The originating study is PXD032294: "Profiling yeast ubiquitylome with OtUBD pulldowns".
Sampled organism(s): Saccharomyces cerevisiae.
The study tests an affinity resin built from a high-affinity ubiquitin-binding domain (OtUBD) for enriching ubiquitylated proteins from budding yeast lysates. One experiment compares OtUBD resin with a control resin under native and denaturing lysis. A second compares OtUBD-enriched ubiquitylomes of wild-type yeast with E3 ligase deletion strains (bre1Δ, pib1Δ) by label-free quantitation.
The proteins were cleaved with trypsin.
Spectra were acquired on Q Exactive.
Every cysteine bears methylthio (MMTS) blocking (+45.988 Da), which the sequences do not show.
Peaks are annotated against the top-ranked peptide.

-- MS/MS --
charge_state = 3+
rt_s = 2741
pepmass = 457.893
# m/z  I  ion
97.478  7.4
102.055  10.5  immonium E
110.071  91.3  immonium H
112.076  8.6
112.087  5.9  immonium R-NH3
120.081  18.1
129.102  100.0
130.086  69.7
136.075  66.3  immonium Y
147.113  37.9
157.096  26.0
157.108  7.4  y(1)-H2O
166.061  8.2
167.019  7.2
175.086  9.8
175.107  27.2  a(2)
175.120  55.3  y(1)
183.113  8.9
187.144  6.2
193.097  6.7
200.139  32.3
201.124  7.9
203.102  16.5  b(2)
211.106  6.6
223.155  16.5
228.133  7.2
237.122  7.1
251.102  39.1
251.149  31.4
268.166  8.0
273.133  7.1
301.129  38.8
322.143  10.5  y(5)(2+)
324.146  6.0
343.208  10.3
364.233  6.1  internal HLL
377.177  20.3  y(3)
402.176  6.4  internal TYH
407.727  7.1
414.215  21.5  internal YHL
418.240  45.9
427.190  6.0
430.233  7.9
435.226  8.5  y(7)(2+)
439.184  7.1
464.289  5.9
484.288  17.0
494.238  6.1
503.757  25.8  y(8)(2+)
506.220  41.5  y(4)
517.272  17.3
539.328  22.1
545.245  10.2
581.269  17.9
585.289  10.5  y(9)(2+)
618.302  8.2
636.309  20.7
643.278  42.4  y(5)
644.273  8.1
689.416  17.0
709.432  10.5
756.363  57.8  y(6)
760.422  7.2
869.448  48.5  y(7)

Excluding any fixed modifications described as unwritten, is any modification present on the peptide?
The answer is no.

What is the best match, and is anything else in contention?
TTYHLLHESDR (very high)

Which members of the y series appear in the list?
y1, y3, y4, y5, y6, y7, y8 and y9.

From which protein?
Polynucleotide 5'-hydroxyl-kinase GRC3 (GRC3, Q07845), residues 202 to 212.

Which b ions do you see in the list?
b2.

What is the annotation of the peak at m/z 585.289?
Identity of m/z 585.289: y(9)(2+) - the last 9 residues (YHLLHESDR), charge 2+.